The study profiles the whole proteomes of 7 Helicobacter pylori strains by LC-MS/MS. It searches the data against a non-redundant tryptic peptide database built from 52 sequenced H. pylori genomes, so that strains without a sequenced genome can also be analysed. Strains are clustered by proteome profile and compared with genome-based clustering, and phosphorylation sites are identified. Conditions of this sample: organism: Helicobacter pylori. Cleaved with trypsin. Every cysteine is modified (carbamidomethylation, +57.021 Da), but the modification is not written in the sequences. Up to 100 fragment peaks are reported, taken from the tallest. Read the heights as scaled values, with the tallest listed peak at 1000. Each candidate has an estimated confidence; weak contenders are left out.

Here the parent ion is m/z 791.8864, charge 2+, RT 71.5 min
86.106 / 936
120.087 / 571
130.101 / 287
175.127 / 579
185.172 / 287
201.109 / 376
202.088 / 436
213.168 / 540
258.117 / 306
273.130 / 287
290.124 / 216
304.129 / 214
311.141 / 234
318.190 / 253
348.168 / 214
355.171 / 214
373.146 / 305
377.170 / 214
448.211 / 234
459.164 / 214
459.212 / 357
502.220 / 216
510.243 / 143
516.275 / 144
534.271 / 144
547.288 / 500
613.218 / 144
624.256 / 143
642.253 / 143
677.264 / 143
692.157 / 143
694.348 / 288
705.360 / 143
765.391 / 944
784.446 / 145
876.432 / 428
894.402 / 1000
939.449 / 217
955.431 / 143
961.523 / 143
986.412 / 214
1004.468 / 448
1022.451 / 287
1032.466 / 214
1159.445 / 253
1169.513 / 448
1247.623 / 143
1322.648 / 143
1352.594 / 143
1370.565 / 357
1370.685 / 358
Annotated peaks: y3 +SDR 377.170; y4 +A 448.211; y5 +V 547.288; y6 +F 694.348; y7 +A 765.391; y8 +E 894.402; y9 +Q 1022.451; y10 +F 1169.513; y12 +SN 1370.685; b2 +IV 213.168; y8-H2O 876.432; y9-H2O 1004.468; y12-H2O 1352.594
Sequences that fit:
1) IVSNFQEAFVASDR (prob. 0.99)
Calculated monoisotopic mass: 1581.7787 Da | Precursor error: -12.9 ppm | Matched intensity: 37% | Bonds covered: 9 of 13 | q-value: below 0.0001 | Protein's organism: Helicobacter pylori | Precursor neutral mass: 1581.758 Da